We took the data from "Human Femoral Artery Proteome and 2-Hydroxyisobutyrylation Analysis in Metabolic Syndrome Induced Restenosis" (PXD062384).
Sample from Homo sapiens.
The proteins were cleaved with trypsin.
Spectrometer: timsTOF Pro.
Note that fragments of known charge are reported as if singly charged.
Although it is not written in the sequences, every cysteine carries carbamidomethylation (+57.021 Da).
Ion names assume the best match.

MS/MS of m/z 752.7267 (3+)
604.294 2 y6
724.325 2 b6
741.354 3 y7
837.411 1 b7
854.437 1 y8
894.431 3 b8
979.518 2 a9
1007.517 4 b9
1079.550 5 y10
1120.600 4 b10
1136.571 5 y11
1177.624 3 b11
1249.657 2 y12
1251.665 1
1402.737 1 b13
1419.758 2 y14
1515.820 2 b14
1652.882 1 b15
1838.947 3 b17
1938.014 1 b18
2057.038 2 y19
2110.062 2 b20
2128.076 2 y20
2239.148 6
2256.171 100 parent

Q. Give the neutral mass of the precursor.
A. (m/z − 1.00728) × 3 = 2255.158 Da.

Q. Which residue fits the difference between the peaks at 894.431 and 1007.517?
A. The peaks are 113.086 apart, matching leucine or isoleucine (L/I) with residue mass 113.084.

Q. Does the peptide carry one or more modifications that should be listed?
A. No modification to report.

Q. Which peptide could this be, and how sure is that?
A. KAEEEHLGILGPQLHADVGDK
ID confidence: firm, 99%

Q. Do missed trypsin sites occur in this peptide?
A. n = 1; after K1.

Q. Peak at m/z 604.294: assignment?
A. That peak, m/z 604.294, is y6: the last 6 residues (ADVGDK), charge 1+.